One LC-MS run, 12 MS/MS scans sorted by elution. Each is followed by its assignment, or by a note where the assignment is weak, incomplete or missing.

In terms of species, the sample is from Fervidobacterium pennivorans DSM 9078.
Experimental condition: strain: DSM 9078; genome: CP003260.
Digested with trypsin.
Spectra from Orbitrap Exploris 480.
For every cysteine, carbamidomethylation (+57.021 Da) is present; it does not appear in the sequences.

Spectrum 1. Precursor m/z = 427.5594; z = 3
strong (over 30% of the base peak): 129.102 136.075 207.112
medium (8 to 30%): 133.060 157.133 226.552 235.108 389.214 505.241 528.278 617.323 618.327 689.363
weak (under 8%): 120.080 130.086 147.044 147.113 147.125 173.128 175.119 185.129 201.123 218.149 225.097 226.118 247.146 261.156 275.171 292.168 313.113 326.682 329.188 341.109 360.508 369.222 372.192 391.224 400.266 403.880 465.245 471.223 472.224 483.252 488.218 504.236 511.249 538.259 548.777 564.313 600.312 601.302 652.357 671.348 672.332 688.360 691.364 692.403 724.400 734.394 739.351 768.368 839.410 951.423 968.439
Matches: not identified

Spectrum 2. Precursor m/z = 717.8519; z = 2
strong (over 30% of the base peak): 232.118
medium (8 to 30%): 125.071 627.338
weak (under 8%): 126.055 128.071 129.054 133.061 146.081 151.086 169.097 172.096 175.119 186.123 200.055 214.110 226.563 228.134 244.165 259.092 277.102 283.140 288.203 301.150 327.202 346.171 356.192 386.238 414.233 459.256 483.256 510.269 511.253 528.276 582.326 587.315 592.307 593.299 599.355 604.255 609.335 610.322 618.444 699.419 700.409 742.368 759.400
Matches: no reliable match

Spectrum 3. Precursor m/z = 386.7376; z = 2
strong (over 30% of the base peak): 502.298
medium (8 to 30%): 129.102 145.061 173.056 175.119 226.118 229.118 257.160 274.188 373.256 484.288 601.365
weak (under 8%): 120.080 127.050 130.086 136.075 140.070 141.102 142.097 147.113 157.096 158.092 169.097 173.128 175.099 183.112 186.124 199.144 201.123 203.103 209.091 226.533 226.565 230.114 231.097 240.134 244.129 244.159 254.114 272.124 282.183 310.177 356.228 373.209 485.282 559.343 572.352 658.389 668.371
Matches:
1. GDVKVVR [tentative]
Ions assigned: 145.061 = a2 | 158.092 = y1-NH3 | 173.056 = b2 | 175.119 = y1 | 244.129 = a3 | 254.114 = b3-H2O | 257.160 = y2-NH3 | 272.124 = b3 | 274.188 = y2 | 356.228 = y3-NH3 | 373.256 = y3

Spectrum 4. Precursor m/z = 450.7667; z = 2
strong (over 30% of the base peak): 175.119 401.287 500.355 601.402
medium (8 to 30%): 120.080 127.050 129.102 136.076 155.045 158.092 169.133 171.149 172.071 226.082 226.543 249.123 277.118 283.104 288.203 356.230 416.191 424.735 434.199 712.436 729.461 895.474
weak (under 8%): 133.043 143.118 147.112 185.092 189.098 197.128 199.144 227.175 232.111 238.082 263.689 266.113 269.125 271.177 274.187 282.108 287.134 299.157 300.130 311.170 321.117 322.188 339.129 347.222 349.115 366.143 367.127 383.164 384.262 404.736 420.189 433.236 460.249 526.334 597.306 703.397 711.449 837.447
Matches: none found

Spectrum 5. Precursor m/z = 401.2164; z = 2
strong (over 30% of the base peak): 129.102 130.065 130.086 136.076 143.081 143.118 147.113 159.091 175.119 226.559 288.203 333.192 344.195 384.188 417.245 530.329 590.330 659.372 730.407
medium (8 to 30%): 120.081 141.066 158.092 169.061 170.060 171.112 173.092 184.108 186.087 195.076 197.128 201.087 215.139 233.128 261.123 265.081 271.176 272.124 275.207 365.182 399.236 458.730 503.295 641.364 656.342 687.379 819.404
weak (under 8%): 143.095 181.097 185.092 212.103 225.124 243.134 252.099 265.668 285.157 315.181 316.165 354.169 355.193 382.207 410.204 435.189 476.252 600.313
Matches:
1. NPSGIWK [fairly confident]
Mass error: +0.2 ppm | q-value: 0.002 | Species: Fervidobacterium pennivorans
Ions assigned: 129.102 = y1-H2O | 130.086 = y1-NH3 | 147.113 = y1 | 159.091 = immonium W | 184.108 = a2 | 195.076 = b2-NH3 | 212.103 = b2 | 315.181 = y2-H2O | 316.165 = y2-NH3 | 333.192 = y2 | 344.195 = y6 2+ | 503.295 = y4 | 590.330 = y5 | 687.379 = y6
Probable second peptide in the scan: AAELEIR (2+, m/z 401.23): 143.081 = b2 | 175.119 = y1 | 272.124 = b3 | 288.203 = y2 | 417.245 = y3 | 530.329 = y4 | 659.372 = y5 | 730.407 = y6

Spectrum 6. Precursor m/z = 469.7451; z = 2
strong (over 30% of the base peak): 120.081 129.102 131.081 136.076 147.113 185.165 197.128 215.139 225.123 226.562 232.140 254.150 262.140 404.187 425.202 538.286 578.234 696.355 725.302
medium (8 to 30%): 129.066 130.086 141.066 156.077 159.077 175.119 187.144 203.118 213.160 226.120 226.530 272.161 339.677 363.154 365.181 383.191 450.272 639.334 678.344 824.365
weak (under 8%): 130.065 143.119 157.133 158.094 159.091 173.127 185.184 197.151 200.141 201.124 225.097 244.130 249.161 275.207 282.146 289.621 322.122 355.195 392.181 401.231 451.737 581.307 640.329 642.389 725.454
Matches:
1. ELGTLYDK [confident]
Mass error: -0.0 ppm | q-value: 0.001 | Species: Fervidobacterium pennivorans
Ions assigned: 129.102 = y1-H2O | 130.086 = y1-NH3 | 136.076 = immonium Y | 147.113 = y1 | 215.139 = a2 | 225.123 = b2-H2O | 244.130 = y2-H2O | 262.140 = y2 | 272.161 = a3 | 282.146 = b3-H2O | 339.677 = y6-H2O 2+ | 383.191 = b4-H2O | 392.181 = int LYD | 425.202 = y3 | 538.286 = y4 | 639.334 = y5 | 678.344 = y6-H2O | 696.355 = y6

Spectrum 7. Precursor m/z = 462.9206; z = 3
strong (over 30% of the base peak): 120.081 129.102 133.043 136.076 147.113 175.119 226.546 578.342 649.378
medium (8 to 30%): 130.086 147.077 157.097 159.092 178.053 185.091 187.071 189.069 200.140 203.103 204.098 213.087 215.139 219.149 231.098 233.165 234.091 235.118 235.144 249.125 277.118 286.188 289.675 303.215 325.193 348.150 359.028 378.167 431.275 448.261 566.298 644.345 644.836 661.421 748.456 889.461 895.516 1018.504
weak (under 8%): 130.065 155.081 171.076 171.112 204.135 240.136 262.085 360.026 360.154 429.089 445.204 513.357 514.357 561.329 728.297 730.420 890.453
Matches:
1. VGVLEDEAKEVAK [fairly confident]
Mass error: -0.2 ppm | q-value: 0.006 | Species: Fervidobacterium pennivorans
Ions assigned: 129.102 = a2 | 130.086 = y1-NH3 | 147.113 = y1 | 157.097 = b2 | 200.140 = y2-H2O | 566.298 = y10 2+ | 644.345 = y12 2+ | 889.461 = y8 | 1018.504 = y9

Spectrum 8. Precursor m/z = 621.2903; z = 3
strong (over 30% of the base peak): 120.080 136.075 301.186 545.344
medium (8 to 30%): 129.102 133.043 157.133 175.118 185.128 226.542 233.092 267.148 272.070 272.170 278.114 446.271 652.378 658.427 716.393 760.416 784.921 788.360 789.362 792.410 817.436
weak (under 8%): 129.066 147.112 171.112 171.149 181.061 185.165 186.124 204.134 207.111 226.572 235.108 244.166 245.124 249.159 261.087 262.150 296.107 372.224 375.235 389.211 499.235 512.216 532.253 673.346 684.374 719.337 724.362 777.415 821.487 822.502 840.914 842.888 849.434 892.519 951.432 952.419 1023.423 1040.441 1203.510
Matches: unassigned
A peptide near this m/z would explain some peaks: YNTDM(ox)RTAAYIVAISR (3+, m/z 620.98): 175.118 = y1 | 262.150 = y2 | 278.114 = b2 | 375.235 = y3 | 446.271 = y4 | 545.344 = y5 | 658.427 = y6 | 821.487 = y7 | 892.519 = y8 | 1040.441 = b9 | 1203.510 = b10

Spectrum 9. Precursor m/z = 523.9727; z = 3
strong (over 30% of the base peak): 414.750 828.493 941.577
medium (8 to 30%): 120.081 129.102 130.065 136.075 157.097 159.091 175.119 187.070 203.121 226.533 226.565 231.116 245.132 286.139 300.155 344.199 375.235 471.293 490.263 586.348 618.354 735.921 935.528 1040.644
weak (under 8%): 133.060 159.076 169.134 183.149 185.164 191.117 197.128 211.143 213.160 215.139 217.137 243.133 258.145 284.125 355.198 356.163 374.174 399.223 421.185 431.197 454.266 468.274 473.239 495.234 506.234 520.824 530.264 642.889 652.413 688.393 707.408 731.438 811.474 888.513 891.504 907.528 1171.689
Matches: not identified

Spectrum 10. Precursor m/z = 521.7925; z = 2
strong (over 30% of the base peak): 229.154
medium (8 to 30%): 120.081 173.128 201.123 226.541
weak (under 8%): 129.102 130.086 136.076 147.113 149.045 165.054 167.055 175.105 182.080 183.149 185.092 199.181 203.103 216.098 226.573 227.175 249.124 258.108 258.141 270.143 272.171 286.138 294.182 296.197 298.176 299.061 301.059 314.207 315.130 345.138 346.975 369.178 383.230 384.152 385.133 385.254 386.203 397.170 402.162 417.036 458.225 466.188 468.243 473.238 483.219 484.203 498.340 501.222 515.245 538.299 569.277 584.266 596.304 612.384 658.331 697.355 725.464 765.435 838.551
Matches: unidentified

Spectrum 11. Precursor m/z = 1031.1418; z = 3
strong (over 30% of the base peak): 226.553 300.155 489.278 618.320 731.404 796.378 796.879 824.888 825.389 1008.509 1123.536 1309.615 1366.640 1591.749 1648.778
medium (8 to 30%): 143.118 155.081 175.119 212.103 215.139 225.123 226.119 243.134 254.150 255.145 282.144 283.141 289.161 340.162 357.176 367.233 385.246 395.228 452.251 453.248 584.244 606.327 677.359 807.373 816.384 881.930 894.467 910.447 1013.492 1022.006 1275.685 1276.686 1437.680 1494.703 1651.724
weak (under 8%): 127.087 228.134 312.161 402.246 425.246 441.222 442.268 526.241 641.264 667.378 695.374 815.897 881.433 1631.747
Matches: unassigned
A peptide near this m/z would explain some peaks: ELGIGPGAGWDNYIESINR (2+, m/z 1031.00): 175.119 = y1 | 243.134 = b2 | 289.161 = y2 | 300.155 = b3 | 402.246 = y3 | 489.278 = y4 | 618.320 = y5 | 695.374 = b8 | 731.404 = y6 | 894.467 = y7 | 1008.509 = y8 | 1123.536 = y9 | 1309.615 = y10 | 1366.640 = y11 | 1437.680 = y12 | 1494.703 = y13 | 1591.749 = y14 | 1648.778 = y15

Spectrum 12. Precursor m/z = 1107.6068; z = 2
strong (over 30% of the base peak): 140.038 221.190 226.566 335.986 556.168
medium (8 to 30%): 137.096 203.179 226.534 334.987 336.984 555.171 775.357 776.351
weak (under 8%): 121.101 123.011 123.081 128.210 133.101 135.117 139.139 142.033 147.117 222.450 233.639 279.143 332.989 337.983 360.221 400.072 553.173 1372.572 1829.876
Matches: not identified